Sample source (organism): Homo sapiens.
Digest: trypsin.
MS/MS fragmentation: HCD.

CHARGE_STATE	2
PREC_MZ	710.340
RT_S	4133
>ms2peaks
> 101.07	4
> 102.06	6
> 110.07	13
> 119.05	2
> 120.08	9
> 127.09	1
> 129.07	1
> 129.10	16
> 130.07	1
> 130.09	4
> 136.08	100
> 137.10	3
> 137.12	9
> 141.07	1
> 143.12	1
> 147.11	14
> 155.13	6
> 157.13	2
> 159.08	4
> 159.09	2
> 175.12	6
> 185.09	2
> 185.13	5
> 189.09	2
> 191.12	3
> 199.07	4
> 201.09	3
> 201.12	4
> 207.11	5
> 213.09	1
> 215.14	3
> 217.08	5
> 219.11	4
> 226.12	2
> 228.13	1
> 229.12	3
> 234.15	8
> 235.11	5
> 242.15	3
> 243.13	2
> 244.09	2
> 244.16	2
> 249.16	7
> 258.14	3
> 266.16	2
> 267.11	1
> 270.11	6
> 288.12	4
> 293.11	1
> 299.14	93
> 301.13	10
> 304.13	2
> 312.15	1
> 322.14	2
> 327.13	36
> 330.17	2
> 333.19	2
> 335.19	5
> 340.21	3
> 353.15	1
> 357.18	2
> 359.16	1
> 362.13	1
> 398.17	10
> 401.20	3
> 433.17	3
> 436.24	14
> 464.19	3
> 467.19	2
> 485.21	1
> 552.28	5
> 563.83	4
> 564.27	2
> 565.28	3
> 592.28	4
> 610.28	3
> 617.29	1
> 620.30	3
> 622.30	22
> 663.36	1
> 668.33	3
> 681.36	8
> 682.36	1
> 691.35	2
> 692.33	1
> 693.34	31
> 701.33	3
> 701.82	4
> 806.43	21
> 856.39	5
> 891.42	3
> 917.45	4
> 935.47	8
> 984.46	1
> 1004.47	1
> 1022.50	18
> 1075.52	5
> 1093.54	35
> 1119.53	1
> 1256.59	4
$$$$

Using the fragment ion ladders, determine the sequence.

For precursor m/z 710.340 and charge 2+: neutral mass 1418.665 Da.

y ladder from the C-terminus, baseline water + proton = 19.018:
y1 147.11: +128.09 = K
y2 234.15: +87.04 = S
y3 335.19: +101.04 = T
y4 436.24: +101.05 = T
y5 565.28: +129.04 = tentatively E
y6 622.30: +57.02 = G
y7 693.34: +71.04 = A
y8 806.43: +113.09 = L/I
y9 935.47: +129.04 = E
y10 1022.50: +87.03 = S
y11 1093.54: +71.04 = A
From the last y ion to the intact peptide (MH+): 326.13 = tentatively Y + Y

From the N-terminus, the b series, with one proton (1.007) as its origin:
b2 327.13: +326.12 = tentatively Y + Y
b3 398.17: +71.04 = A

Together the steps give [326.12 Da]ASELAG[129.04 Da]TTSK, with each open stretch written as its mass. Each L may be isoleucine.

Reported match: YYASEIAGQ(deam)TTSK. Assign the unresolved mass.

Gap 326.12 -> YY (326.127)
Gap 129.04 -> Q(deam) (129.043)
Total: 1418.657 Da calculated, 1418.665 Da from the precursor.

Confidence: strong
Ion assignments:
| m/z | ion |
|---|---|
| 101.07 | AG-CO internal |
| 102.06 | E immonium |
| 129.07 | AG internal |
| 129.10 | y1-H2O+ |
| 130.09 | y1-NH3+ |
| 136.08 | Y immonium |
| 141.07 | AS-H2O internal |
| 147.11 | y1+ |
| 157.13 | IA-CO internal |
| 159.08 | AS internal |
| 185.13 | IA internal |
| 189.09 | TS internal |
| 199.07 | SE-H2O internal |
| 207.11 | YA-CO internal |
| 215.14 | EI-CO internal |
| 217.08 | SE internal |
| 234.15 | y2+ |
| 235.11 | YA internal |
| 242.15 | IAG internal |
| 243.13 | EI internal |
| 270.11 | ASE-H2O internal |
| 288.12 | ASE internal |
| 299.14 | a2+ |
| 304.13 | YAS-H2O internal |
| 312.15 | SEI-H2O internal |
| 322.14 | YAS internal |
| 327.13 | b2+ |
| 330.17 | SEI internal |
| 335.19 | y3+ |
| 359.16 | AGQ(deam)T internal |
| 398.17 | b3+ |
| 401.20 | ASEI internal |
| 436.24 | y4+ |
| 467.19 | b4-H2O+ |
| 565.28 | y5+ |
| 622.30 | y6+ |
| 693.34 | y7+ |
| 701.33 | prec-H2O++ |
| 701.82 | prec-NH3++ |
| 806.43 | y8+ |
| 917.45 | y9-H2O+ |
| 935.47 | y9+ |
| 1022.50 | y10+ |
| 1075.52 | y11-H2O+ |
| 1093.54 | y11+ |